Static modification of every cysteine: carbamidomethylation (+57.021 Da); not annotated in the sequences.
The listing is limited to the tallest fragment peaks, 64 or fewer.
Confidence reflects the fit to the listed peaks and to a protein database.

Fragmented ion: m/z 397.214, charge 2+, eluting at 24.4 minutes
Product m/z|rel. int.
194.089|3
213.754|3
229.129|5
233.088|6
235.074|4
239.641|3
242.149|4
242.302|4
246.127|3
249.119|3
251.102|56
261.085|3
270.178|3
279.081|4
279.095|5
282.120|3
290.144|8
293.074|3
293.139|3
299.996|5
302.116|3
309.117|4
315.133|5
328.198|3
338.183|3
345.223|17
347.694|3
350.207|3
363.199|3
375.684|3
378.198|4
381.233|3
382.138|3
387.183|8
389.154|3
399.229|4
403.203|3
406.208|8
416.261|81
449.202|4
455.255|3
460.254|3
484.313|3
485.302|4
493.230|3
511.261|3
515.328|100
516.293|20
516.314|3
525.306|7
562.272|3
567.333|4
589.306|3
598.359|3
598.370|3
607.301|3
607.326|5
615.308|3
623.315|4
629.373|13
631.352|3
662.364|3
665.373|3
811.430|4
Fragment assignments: 345.223 [y3 +VAR]; 416.261 [y4 +A]; 515.328 [y5 +V]; 279.095 [b2 +DY]; 449.202 [b4 +VA]; 229.129 [y2-NH3]; 328.198 [y3-NH3]; 399.229 [y4-NH3]; 261.085 [b2-H2O]; 251.102 [a2]; 242.149 [internal AVA]; 270.178 [internal VAV]
Peptide: DYVAVAR [high]
Modified residues: none
Formula: C35H56N10O11
Calculated mass: 792.4130 Da
Bond coverage: 3 of 6
Source protein: DNA-dependent protein kinase catalytic subunit (PRKDC, P78527)
Location: 4076-4082
Neutral mass: 792.413 Da
Order not fixed by the main ion series: D1-Y2, V5-R7

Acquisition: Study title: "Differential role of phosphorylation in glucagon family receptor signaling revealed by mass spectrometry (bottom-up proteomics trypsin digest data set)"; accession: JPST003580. The biological material was derived from Homo sapiens. Digested with trypsin.